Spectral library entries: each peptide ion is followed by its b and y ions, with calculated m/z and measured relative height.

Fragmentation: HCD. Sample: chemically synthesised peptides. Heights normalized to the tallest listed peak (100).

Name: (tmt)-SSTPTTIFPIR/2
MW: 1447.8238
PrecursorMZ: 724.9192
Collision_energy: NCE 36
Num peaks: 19
175.1190 97 y(1)
288.2030 4 y(2)
317.2022 47 b(1)
385.2558 47 y(3)
404.2343 43 b(2)
472.7818 1 y(8) 2+
505.2820 77 b(3)
532.3242 28 y(4)
645.4083 9 y(5)
746.4559 11 y(6)
804.4301 85 b(6)
847.5036 9 y(7)
917.5141 73 b(7)
944.5564 100 y(8)
1045.6040 23 y(9)
1064.5825 62 b(8)
1132.6361 39 y(10)
1161.6353 4 b(9)
1274.7194 18 b(10)

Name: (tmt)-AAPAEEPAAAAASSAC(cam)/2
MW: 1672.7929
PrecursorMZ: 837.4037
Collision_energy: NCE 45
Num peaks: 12
179.0485 48 y(1)
250.0856 14 y(2)
301.2073 24 b(1)
337.1176 1 y(3)
372.2444 47 b(2)
469.2972 3 b(3)
540.3343 29 b(4)
669.3769 46 b(5)
798.4195 100 b(6)
895.4723 2 b(7)
966.5094 4 b(8)
1037.5465 3 b(9)

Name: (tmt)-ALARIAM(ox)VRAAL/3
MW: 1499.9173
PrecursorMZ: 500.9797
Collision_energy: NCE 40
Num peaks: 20
132.1019 45 y(1)
203.1390 24 y(2)
274.1761 2 y(3)
301.2073 46 b(1)
321.2184 100 b(4) 2+
377.7605 9 b(5) 2+
413.2790 36 b(6) 2+
414.2914 85 b(2)
430.2773 17 y(4)
485.3285 60 b(3)
486.7967 27 b(7) 2+
529.3456 40 y(5)
536.3309 6 b(8) 2+
544.3239 3 y(10) 2+
600.8659 2 y(11) 2+
614.3815 2 b(9) 2+
676.3810 7 y(6)
685.4186 3 b(11) 2+
747.4182 9 y(7)
860.5023 3 y(8)

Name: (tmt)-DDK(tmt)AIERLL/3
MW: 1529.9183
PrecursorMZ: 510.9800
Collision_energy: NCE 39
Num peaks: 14
132.1019 13 y(1)
245.1860 14 y(2)
345.1971 36 b(1)
401.2871 25 y(3)
409.2446 26 b(3) 2+
444.7632 100 b(4) 2+
460.2241 63 b(2)
501.3052 83 b(5) 2+
530.3297 10 y(4)
536.3580 56 y(7) 2+
565.8265 75 b(6) 2+
593.8715 33 y(8) 2+
643.4138 8 y(5)
714.4509 11 y(6)

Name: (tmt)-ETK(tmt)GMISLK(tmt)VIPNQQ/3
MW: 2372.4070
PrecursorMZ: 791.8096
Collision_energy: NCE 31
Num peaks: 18
147.0764 17 y(1)
275.1350 7 y(2)
359.2128 2 b(1)
389.1779 3 y(3)
486.2307 53 y(4)
503.2938 4 b(5) 2+
559.8358 5 b(6) 2+
599.3148 5 y(5)
603.3519 6 b(7) 2+
659.8939 3 b(8) 2+
838.5228 23 b(9) 2+
874.5399 3 b(4)
888.0570 49 b(10) 2+
944.5991 100 b(11) 2+
1050.1469 8 b(13) 2+
1055.6411 2 y(7)
1114.1761 8 b(14) 2+
1255.7572 2 y(9)

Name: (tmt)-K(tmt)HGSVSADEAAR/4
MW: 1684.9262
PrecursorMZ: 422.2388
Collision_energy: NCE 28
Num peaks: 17
175.1190 34 y(1)
246.1561 17 y(2)
290.1850 13 b(4) 3+
317.1932 38 y(3)
323.2078 25 b(5) 3+
352.2185 67 b(6) 3+
375.8976 28 b(7) 3+
414.2399 100 b(8) 3+
446.2358 55 y(4)
457.2541 42 b(9) 3+
480.9331 19 b(10) 3+
527.8241 7 b(6) 2+
561.2627 40 y(5)
620.8561 27 b(8) 2+
632.2998 23 y(6)
685.3774 10 b(9) 2+
719.3318 22 y(7)

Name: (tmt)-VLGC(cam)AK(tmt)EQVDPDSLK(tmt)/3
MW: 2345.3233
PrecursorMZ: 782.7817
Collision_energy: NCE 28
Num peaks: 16
329.2386 11 b(1)
376.2757 8 y(1)
442.3227 5 b(2)
489.3598 2 y(2)
544.3386 3 b(6) 2+
576.3918 16 y(3)
608.8599 8 b(7) 2+
672.8891 11 b(8) 2+
722.4233 10 b(9) 2+
730.4119 2 b(5)
779.9368 100 b(10) 2+
788.4716 50 y(5)
885.9767 10 b(12) 2+
903.4985 3 y(6)
953.0112 3 y(13) 2+
1009.5533 6 y(14) 2+

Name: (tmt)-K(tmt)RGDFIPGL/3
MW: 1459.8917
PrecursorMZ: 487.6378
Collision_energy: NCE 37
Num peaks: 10
132.1019 5 y(1)
189.1234 3 y(2)
286.1761 34 y(3)
372.2682 4 b(2) 2+
458.2924 100 b(4) 2+
531.8267 63 b(5) 2+
588.3687 33 b(6) 2+
636.8951 3 b(7) 2+
665.4058 11 b(8) 2+
1062.6460 1 b(5)

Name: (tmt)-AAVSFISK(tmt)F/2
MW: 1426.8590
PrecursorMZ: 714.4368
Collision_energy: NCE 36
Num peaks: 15
301.2073 63 b(1)
372.2444 98 b(2)
471.3128 77 b(3)
523.3442 28 y(2)
558.3448 58 b(4)
610.3762 80 y(3)
631.8973 40 b(8) 2+
705.4133 98 b(5)
723.4603 47 y(4)
818.4974 62 b(6)
870.5287 39 y(5)
905.5294 27 b(7)
957.5607 100 y(6)
1056.6292 39 y(7)
1127.6663 49 y(8)